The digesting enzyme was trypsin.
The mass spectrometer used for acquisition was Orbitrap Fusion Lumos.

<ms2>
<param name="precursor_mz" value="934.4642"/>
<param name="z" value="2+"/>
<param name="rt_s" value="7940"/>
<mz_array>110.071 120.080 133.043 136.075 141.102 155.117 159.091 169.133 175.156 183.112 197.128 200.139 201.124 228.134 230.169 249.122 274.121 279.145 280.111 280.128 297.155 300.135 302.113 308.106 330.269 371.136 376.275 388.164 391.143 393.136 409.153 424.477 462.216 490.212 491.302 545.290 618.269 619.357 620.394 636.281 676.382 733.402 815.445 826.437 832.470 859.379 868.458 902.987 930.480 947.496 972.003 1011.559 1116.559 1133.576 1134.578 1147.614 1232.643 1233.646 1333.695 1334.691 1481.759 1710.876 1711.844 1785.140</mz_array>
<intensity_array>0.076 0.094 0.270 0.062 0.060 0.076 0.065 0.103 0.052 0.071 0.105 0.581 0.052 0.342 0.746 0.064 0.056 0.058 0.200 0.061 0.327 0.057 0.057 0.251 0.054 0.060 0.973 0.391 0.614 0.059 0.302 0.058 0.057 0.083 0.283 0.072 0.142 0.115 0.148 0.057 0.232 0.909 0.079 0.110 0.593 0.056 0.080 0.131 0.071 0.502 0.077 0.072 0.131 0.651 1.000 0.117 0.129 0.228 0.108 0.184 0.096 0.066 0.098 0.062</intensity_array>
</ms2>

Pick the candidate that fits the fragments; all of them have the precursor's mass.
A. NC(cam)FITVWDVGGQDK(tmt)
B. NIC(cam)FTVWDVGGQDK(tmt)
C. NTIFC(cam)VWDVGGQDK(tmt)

B, which is NIC(cam)FTVWDVGGQDK(tmt).

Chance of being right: 99%
Peaks accounted for:
- y1, 376.275
- y2, 491.302
- y3, 619.357
- y4, 676.382
- y5, 733.402
- y6, 832.470
- y7, 947.496
- y8, 1133.576
- y9, 1232.643
- y10, 1333.695
- b2, 228.134
- b3, 388.164
- b5, 636.281
- y6-NH3, 815.445
- y8-NH3, 1116.559
- b3-NH3, 371.136
- b5-H2O, 618.269
- a2, 200.139
- TV-H2O internal, 183.112
- TV internal, 201.124
- FT internal, 249.122
- IC(cam) internal, 274.121
- C(cam)F-CO internal, 280.111
- WD internal, 302.113
- C(cam)F internal, 308.106
- C(cam)FT-H2O internal, 391.143
- C(cam)FT internal, 409.153
- imm(F), 120.080
- imm(C(cam)), 133.043
- imm(W), 159.091
- intact tag, 230.169